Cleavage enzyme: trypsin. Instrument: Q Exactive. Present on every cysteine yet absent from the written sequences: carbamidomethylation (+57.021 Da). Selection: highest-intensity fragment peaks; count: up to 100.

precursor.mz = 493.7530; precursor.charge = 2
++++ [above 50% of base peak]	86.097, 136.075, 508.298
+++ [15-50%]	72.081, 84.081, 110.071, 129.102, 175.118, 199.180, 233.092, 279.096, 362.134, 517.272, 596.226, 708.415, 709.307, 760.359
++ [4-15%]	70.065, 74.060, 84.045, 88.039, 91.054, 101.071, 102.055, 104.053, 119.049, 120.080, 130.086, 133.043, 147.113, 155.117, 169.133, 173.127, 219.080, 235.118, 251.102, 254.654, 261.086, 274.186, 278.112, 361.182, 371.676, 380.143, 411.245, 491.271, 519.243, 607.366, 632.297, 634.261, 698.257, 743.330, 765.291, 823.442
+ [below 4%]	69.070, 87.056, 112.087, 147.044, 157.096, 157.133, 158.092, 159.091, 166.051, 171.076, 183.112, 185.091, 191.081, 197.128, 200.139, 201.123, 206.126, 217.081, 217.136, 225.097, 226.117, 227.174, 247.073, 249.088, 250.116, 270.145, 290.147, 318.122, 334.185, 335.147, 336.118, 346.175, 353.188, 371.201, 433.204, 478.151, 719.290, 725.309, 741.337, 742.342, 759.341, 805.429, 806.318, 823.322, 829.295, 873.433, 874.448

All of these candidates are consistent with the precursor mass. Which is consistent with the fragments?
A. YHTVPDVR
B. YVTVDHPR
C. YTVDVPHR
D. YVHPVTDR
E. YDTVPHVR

E: YDTVPHVR. How many b and y ions match? 3 for A, 2 for B, 4 for C, 3 for D and 10 for E.

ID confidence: 0.90
Marked peaks: 175.118 y1 +R, 274.186 y2 +V, 411.245 y3 +H, 508.298 y4 +P, 254.654 y4++, 607.366 y5 +V, 708.415 y6 +T, 823.442 y7 +D, 279.096 b2 +YD, 380.143 b3 +T, 158.092 y1-NH3, 491.271 y4-NH3, 805.429 y7-H2O, 261.086 b2-H2O, 362.134 b3-H2O, 251.102 a2, 169.133 internal VP-CO, 173.127 internal TV-CO, 183.112 internal TV-H2O, 197.128 internal VP, 201.123 internal TV, 217.081 internal DT, 235.118 internal PH, 334.185 internal VPH, 70.065 imm. P, 72.081 imm. V, 74.060 imm. T, 88.039 imm. D, 110.071 imm. H, 112.087 imm. R-NH3, 136.075 imm. Y
Apparently also in the isolation window: IIQDGVADR [z=2] - 227.174 b2, 290.147 y2, 361.182 y3, 517.272 y5, 632.297 y6, 760.359 y7